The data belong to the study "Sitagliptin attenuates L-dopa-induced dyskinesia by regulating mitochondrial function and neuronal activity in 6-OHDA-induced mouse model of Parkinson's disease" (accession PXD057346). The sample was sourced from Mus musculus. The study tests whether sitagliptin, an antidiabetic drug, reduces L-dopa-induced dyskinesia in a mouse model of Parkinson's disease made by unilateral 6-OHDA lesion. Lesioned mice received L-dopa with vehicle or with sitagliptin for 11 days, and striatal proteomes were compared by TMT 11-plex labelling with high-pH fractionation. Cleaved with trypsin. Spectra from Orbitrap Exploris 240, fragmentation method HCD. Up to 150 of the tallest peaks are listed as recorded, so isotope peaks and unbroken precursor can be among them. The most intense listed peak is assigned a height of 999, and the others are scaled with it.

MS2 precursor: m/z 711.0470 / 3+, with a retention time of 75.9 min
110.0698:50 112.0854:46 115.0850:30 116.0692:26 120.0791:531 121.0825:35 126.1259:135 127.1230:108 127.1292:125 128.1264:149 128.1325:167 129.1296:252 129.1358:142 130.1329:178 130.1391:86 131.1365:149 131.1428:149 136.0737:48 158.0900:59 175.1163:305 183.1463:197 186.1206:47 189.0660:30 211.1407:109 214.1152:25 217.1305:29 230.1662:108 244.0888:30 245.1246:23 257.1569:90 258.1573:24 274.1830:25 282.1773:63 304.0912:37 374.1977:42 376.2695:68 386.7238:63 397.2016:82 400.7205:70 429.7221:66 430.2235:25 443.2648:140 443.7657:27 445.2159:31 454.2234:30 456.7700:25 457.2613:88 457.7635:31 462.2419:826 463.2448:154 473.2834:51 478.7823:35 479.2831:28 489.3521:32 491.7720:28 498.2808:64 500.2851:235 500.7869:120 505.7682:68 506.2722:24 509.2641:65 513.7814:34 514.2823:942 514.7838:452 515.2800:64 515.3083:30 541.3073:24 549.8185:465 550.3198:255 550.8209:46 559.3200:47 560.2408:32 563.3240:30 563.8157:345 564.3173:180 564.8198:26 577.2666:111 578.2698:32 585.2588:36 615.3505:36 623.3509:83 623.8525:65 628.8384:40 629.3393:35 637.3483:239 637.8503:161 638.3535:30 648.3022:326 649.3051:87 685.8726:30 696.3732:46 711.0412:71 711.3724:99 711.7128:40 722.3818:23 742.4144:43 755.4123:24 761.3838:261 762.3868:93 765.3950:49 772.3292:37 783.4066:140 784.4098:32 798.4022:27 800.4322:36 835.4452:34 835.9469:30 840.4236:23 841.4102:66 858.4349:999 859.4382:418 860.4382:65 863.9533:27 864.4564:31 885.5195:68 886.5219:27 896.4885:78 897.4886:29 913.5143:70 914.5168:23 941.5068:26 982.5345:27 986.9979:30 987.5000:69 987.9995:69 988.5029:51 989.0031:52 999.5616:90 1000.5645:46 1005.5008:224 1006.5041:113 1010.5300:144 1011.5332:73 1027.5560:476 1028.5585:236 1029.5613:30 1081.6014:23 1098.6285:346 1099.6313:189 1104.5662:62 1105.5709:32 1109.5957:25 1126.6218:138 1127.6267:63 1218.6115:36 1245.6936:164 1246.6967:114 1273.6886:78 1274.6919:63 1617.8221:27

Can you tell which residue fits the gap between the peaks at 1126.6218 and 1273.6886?
The residue mass of phenylalanine (F) is 147.0684, which matches the gap of 147.0668.

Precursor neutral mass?
2130.119 Da, the result of (m/z minus 1.00728) times 3.

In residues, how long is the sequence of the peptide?
17 residues.

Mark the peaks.
y1+ = 175.1163; y2+ = 274.1830; y4+ = 462.2419; y5+ = 577.2666; y6+ = 648.3022; y7+ = 761.3838; y8+ = 858.4349; y8++ = 429.7221; y9+ = 1005.5008; y10+ = 1104.5662; y11+ = 1218.6115; b2+ = 515.3083; b5+ = 800.4322; b5++ = 400.7205; b6+ = 913.5143; b6++ = 457.2613; b7+ = 1027.5560; b7++ = 514.2823; b8+ = 1126.6218; b8++ = 563.8157; b9+ = 1273.6886; b9++ = 637.3483; b10++ = 685.8726; b11++ = 742.4144; b13++ = 835.4452; b14++ = 863.9533; y1-NH3+ = 158.0900; y2-NH3+ = 257.1569; y4-NH3+ = 445.2159; y5-NH3+ = 560.2408; y8-H2O+ = 840.4236; y8-NH3+ = 841.4102; y9-H2O+ = 987.5000; b2-NH3+ = 498.2808; b4-NH3+ = 696.3732; b5-NH3+ = 783.4066; b6-NH3+ = 896.4885; b7-NH3+ = 1010.5300; b7-NH3++ = 505.7682; b8-NH3+ = 1109.5957; b9-NH3++ = 628.8384; a6+ = 885.5195; a7+ = 999.5616; a8+ = 1098.6285; a9+ = 1245.6936; precursor+++ = 711.0412; int(PL-CO) = 183.1463; int(NV-CO) = 186.1206; int(GM) = 189.0660; int(PL) = 211.1407; int(NV) = 214.1152; int(FP-CO) = 217.1305; int(ADG) = 244.0888; int(FP) = 245.1246; int(PLA) = 282.1773; int(DGM) = 304.0912; int(PLAD) = 397.2016; int(PLADG) = 454.2234; int(PLADGM) = 585.2588; imm R-NH3 = 112.0854; imm F = 120.0791; whole tag = 230.1662; reporter = 126.1259; reporter = 127.1230; reporter = 127.1292; reporter = 128.1264; reporter = 128.1325; reporter = 129.1296; reporter = 129.1358; reporter = 130.1329; reporter = 130.1391; reporter = 131.1365; reporter = 131.1428; imm F 13C = 121.0825; y2-NH3+ 13C = 258.1573; y8++ 13C = 430.2235; b6++ 13C = 457.7635; y4+ 13C = 463.2448; b7-NH3++ 13C = 506.2722; b7++ 13C = 514.7838; b8++ 13C = 564.3173; b8++ 13C2 = 564.8198; y5+ 13C = 578.2698; b9-NH3++ 13C = 629.3393; b9++ 13C = 637.8503; b9++ 13C2 = 638.3535; y6+ 13C = 649.3051; precursor+++ 13C = 711.3724; precursor+++ 13C2 = 711.7128; y7+ 13C = 762.3868; b5-NH3+ 13C = 784.4098; b13++ 13C = 835.9469; y8+ 13C = 859.4382; y8+ 13C2 = 860.4382; b14++ 13C = 864.4564; a6+ 13C = 886.5219; b6-NH3+ 13C = 897.4886; b6+ 13C = 914.5168; y9-H2O+ 13C = 988.5029; a7+ 13C = 1000.5645; y9+ 13C = 1006.5041; b7-NH3+ 13C = 1011.5332; b7+ 13C = 1028.5585; b7+ 13C2 = 1029.5613; a8+ 13C = 1099.6313; y10+ 13C = 1105.5709; b8+ 13C = 1127.6267; a9+ 13C = 1246.6967; b9+ 13C = 1274.6919

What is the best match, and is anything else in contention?
(+229.16)-ERPTSLNVFPLADGMVR (99%)